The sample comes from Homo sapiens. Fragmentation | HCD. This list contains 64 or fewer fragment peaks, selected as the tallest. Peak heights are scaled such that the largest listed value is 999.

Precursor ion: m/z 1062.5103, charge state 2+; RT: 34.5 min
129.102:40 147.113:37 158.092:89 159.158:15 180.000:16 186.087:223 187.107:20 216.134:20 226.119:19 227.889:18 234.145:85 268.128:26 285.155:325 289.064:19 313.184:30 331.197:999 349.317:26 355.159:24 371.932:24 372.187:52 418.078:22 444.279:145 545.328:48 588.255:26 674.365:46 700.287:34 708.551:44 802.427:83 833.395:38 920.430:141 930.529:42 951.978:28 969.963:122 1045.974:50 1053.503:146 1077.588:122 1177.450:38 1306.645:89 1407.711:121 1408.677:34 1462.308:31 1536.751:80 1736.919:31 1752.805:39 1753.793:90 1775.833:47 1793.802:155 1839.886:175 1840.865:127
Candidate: NAVSSEETNDFKQETLPSK
Conf.: very high
Chemical formula: C89H142N24O36
Share of listed intensity explained: 85%
Cleavages seen: 16 of 18
Protein match: Osteopontin (SPP1, P10451)
Protein positions: 59-77
Organism: Homo sapiens
Neutral mass: 2123.006 Da
Stretches of unproven order: N1-A2, N9-D10
Assigned peaks:
y1-H2O	129.102
y1	147.113
a2	158.092
b2	186.087
int. VS	187.107
y2-H2O	216.134
y2	234.145
b3-NH3	268.128
b3	285.155
y3-H2O	313.184
y3	331.197
b4-NH3	355.159
b4	372.187
y4	444.279
y5	545.328
b6	588.255
y6	674.365
b7-NH3	700.287
y7	802.427
y14++	833.395
y16++	920.430
y8	930.529
y17++	969.963
precursor-H2O++	1053.503
y9	1077.588
b11-NH3	1177.450
y11	1306.645
y12	1407.711
y13	1536.751
y15	1752.805
b16	1793.802
y16	1839.886